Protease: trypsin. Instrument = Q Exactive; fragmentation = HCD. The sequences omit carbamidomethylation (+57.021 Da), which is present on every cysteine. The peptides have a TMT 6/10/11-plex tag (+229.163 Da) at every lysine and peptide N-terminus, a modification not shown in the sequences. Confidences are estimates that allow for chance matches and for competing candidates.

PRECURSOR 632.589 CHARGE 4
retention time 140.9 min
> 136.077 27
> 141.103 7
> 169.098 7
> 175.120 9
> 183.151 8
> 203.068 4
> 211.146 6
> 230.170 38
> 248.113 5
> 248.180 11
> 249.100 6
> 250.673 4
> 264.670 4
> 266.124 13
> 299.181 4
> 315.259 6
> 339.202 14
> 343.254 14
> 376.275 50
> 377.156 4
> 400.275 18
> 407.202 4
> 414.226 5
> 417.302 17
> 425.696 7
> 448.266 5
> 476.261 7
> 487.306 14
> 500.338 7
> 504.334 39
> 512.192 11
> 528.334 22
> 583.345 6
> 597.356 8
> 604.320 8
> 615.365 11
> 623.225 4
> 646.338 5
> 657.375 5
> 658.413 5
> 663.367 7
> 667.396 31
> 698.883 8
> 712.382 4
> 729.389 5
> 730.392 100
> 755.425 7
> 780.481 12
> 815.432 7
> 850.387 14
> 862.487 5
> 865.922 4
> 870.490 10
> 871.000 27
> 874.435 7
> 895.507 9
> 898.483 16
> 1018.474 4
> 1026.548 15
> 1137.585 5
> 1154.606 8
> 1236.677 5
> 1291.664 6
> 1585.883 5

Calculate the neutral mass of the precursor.
Neutral mass = 4 × (m/z − 1.00728) = 2526.327 Da.

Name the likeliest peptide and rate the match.
* LGQSDPAPLQHQMDIYQK	0.99

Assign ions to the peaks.
imm Y (136.077); int(PA-28) (141.103); int(PA) (169.098); int(PL-28) (183.151); int(SD) (203.068); int(PL) (211.146); whole tag (230.170); int(QH) (266.124); a1 (315.259); int(PLQ) (339.202); b1 (343.254); y1 (376.275); b2 (400.275); int(PLQH) (476.261); y2-17 (487.306); a3 (500.338); y2 (504.334); int(HQMD) (512.192); b3 (528.334); b4-18 (597.356); int(PLQHQ) (604.320); b4 (615.365); y8(2+) (646.338); y3 (667.396); b5-18 (712.382); b5 (730.392); y4 (780.481); y11(2+) (815.432); b14-17(2+) (865.922); a7 (870.490); b14(2+) (874.435); y5 (895.507); b7 (898.483); y6 (1026.548); y7-17 (1137.585); y7 (1154.606); b10 (1236.677); y8 (1291.664)